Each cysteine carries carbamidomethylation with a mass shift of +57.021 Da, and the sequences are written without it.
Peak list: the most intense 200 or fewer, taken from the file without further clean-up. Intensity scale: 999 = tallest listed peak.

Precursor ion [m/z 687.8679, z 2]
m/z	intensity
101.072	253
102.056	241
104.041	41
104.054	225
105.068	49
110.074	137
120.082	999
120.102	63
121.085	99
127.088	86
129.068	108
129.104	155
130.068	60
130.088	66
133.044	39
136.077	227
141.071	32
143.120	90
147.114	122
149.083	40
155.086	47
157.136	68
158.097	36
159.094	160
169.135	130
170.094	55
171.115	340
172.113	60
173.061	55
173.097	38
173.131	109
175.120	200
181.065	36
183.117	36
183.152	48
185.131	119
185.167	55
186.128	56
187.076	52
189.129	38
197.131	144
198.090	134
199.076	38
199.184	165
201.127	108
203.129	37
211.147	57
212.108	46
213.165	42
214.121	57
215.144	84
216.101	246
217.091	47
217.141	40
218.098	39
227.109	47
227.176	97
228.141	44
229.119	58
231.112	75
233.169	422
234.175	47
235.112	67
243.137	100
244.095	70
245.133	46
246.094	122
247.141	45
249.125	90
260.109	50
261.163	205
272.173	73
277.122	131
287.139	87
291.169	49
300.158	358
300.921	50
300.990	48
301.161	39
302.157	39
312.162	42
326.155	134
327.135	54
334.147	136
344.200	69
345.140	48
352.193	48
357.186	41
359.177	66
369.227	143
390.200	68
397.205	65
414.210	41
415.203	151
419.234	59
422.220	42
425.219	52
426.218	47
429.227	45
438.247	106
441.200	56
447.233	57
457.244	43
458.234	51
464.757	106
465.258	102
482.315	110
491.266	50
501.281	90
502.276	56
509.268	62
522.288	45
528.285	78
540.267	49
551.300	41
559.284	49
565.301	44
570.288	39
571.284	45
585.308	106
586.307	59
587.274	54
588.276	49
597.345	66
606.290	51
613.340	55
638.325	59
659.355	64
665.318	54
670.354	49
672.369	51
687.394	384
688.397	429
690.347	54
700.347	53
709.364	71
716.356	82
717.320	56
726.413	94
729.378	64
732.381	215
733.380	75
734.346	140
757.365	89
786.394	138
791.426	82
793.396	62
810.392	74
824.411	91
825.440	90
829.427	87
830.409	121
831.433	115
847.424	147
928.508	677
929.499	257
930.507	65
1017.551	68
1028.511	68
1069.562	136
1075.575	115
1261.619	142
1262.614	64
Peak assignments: 147.114 is y1 +K; 291.169 is y3 +GS; 438.247 is y4 +F; 585.308 is y5 +F; 732.381 is y6 +F; 831.433 is y7 +V; 928.508 is y8 +P; 464.757 is y8++; 1075.575 is y9 +F; 1261.619 is y11 +GE; 171.115 is b2 +IG; 300.158 is b3 +E; 447.233 is b4 +F; 129.104 is y1-H2O; 130.088 is y1-NH3; 143.120 is a2; 419.234 is a4; 344.200 is int. FPV; 102.056 is imm E; 120.082 is imm F; 121.085 is imm F M+1; 301.161 is b3 M+1; 465.258 is y8++ M+1; 586.307 is y5 M+1; 733.380 is y6 M+1; 1262.614 is y11 M+1
Proposed sequence: IGEFPVFFFGSK (prob. 99%)
Modified residues: none | Theoretical neutral mass: 1373.7020 Da | Error: +14.0 ppm | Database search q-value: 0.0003 | Organism: Homo sapiens | Measured neutral mass: 1373.721 Da | Order not fixed by the main ion series: G10-S11

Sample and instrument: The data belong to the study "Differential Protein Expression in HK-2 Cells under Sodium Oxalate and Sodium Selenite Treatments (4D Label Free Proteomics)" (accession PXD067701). Species: Homo sapiens. Experimental condition: strain: HK-2; material: cells. The peptides come from proteins digested with trypsin. The spectra come from Q Exactive, and fragmentation was by HCD.